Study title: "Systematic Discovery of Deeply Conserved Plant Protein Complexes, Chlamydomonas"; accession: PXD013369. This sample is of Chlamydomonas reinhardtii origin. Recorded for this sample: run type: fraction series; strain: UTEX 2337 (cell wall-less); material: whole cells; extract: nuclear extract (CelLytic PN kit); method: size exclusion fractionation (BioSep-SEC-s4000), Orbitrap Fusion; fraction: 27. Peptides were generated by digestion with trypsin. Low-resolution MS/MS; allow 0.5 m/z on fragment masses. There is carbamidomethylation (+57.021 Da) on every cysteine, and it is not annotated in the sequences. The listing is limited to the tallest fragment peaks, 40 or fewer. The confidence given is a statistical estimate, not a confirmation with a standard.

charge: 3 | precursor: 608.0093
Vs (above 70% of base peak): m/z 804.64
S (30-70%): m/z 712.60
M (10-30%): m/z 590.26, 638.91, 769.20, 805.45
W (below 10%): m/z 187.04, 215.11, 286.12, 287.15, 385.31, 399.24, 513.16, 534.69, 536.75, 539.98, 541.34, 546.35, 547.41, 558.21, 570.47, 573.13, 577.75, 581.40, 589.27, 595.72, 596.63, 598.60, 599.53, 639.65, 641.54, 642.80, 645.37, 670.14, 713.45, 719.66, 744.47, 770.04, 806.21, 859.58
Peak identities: [(539.98, "y10^2"), (589.27, "y11^2"), (638.91, "y12^2"), (712.60, "y13^2"), (769.20, "y14^2"), (804.64, "y15^2"), (536.75, "y15^3"), (215.11, "b2"), (286.12, "b3"), (399.24, "b4"), (546.35, "b5"), (187.04, "a2"), (547.41, "b5 13C")]
Top hit: DVALFVVDELHLIGGPK (high)
Formula: C85H136N20O24
Calculated monoisotopic mass: 1821.0036 Da
Precursor mass error: +1.3 ppm
Share of listed intensity explained: 68%